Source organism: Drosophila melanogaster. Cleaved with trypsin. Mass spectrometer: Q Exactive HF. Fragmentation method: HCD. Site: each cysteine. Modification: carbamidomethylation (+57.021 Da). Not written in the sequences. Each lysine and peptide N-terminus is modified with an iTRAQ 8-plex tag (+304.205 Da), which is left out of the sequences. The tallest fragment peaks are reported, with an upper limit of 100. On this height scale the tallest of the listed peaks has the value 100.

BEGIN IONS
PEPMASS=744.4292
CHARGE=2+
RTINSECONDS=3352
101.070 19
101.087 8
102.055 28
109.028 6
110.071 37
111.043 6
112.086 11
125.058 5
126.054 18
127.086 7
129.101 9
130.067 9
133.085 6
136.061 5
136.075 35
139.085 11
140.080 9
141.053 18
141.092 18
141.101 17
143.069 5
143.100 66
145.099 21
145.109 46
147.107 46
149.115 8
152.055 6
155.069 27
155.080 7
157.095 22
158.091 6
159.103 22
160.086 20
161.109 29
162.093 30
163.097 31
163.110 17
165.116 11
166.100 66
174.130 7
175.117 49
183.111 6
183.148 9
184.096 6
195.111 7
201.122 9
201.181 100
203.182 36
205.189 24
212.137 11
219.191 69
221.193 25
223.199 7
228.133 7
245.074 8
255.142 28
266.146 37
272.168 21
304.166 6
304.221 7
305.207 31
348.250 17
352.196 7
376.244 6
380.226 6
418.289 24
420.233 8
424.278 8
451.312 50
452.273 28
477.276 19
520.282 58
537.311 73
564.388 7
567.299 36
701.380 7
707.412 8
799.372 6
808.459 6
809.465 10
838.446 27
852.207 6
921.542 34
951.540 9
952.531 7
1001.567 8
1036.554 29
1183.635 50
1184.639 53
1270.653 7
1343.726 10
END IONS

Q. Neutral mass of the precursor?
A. Computed: 1486.844 Da. Method: (m/z − 1.00728) × 2.

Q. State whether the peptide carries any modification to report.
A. No reportable modification.

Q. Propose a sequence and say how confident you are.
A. FDLTGIPPAPR
Estimated probability: 0.99
Other possibilities: none

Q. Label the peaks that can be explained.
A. 112.086: immonium R-NH3, 158.091: y1-NH3, 175.117: y1, 255.142: y2-NH3, 266.146: PPA internal, 272.168: y2, 305.207: cleaved tag, 424.278: a1, 452.273: b1, 520.282: y5-NH3, 537.311: y5, 567.299: b2, 707.412: y7, 808.459: y8, 838.446: b5, 921.542: y9, 951.540: b6, 1036.554: y10